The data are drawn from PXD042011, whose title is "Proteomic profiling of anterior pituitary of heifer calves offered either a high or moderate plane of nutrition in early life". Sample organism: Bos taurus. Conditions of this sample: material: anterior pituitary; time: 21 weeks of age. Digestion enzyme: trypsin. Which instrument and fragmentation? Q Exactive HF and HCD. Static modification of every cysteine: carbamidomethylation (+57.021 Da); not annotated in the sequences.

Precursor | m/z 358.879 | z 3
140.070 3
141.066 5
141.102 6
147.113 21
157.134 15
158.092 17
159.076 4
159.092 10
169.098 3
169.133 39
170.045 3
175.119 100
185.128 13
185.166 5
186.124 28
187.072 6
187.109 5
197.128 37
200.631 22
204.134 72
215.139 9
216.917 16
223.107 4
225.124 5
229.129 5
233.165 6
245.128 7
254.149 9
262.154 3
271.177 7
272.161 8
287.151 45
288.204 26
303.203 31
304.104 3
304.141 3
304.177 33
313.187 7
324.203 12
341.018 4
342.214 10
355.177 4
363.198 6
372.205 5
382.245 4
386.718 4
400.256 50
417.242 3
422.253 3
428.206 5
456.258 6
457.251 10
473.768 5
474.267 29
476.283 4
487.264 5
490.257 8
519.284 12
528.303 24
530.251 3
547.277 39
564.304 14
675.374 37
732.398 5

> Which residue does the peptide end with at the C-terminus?
Lysine, symbol K.

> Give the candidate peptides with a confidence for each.
FRWGKPVGK
Match confidence: 99%

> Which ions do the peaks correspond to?
y1: 147.113
immonium W: 159.092
y2-H2O: 186.124
y2-NH3: 187.109
y4^2: 200.631
y2: 204.134
PVG internal: 254.149
b2-NH3: 287.151
y3: 303.203
b2: 304.177
WGK internal: 372.205
y4-H2O: 382.245
b6^2: 386.718
y4: 400.256
b3: 490.257
a4: 519.284
RWGK internal: 528.303
b4-NH3: 530.251
b4: 547.277
b5: 675.374